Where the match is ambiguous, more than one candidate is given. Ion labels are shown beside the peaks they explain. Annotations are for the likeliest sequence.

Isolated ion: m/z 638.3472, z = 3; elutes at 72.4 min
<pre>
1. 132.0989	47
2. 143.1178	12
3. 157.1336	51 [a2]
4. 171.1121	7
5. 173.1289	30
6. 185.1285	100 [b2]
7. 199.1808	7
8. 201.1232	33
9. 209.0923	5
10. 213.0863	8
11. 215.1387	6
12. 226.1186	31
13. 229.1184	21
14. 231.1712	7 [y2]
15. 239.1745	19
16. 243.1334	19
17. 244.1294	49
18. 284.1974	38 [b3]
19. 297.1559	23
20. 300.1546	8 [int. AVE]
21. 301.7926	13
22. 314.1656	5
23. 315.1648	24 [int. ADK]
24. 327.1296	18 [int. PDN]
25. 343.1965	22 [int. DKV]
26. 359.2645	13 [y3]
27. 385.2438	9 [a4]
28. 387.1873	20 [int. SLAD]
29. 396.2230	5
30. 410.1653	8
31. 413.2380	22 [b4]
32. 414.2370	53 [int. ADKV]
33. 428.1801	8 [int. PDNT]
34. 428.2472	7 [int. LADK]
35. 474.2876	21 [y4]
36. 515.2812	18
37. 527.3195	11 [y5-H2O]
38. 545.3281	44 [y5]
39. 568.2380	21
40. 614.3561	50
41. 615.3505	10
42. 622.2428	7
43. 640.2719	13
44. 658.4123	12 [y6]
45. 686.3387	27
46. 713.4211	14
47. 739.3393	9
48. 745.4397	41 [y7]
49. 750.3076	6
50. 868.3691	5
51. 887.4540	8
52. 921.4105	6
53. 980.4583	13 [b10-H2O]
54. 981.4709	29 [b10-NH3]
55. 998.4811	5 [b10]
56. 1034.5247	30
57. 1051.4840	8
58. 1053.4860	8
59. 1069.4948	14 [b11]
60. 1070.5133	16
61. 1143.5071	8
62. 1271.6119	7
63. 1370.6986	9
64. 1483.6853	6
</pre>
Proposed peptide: IAVEPDNTGTAVSLADKVL
Probability correct: 0.99
Modified residues: none
Molecular formula: C83H141N21O30
Precursor error: +2.3 ppm
Explained intensity: 48%
Backbone bonds with an ion: 11 of 18
Source protein: Thioredoxin domain-containing protein (SMACR_05911, A0A8S9A200)
Location: 167-185
Organism: Sordaria macrospora
Observed mass: 1912.020 Da

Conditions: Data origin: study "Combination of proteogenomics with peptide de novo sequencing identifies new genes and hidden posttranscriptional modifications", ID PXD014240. Species: Sordaria macrospora. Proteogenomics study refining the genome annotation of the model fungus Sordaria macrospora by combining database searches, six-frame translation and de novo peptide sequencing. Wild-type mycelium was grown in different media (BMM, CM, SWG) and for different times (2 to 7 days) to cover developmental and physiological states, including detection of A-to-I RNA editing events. Recorded for this sample: strain: R19027 (wild type); genotype: wild type; genome: PRJNA391581; material: mycelium; time: 7 days; medium: BMM liquid medium; method: trypsin digestion, pH 8. Digestion of the proteins employed trypsin.